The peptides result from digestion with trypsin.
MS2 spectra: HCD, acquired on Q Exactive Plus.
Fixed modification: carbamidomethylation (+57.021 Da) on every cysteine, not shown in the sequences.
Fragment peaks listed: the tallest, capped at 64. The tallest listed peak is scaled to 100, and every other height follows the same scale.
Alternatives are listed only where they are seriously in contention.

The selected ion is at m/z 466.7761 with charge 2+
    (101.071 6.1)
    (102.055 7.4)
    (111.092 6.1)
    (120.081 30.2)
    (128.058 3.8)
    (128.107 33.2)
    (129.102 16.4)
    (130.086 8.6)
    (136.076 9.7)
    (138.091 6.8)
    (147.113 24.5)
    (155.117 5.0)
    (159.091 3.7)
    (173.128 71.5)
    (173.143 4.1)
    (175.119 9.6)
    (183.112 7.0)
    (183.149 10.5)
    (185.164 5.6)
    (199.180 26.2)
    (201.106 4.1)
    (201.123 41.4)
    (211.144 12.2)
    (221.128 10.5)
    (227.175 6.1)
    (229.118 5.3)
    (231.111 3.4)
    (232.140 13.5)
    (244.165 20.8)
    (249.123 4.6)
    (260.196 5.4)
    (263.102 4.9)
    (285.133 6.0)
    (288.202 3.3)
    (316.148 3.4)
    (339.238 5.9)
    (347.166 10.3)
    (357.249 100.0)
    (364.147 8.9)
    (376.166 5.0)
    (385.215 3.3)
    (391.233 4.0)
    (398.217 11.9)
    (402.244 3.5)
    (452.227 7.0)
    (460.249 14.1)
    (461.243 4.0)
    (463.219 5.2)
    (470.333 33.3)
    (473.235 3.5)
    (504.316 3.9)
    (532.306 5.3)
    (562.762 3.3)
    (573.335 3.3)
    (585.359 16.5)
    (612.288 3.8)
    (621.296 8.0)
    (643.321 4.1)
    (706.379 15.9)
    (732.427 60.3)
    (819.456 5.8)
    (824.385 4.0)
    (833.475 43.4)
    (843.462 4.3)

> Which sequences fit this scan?
VTFDIPLK, 99%

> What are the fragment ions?
  120.081 immonium F
  129.102 y1-H2O
  130.086 y1-NH3
  147.113 y1
  173.128 a2
  183.112 b2-H2O
  183.149 internal IP-CO
  201.123 b2
  211.144 internal IP
  221.128 internal TF-CO
  229.118 internal DI
  231.111 internal TF-H2O
  249.123 internal TF
  260.196 y2
  263.102 internal FD
  339.238 y3-H2O
  357.249 y3
  364.147 internal TFD
  463.219 b4
  470.333 y4
  585.359 y5
  732.427 y6
  833.475 y7

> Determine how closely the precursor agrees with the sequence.
The error is -0.2 ppm, given a calculated m/z of 466.7762.

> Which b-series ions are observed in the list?
b2 and b4.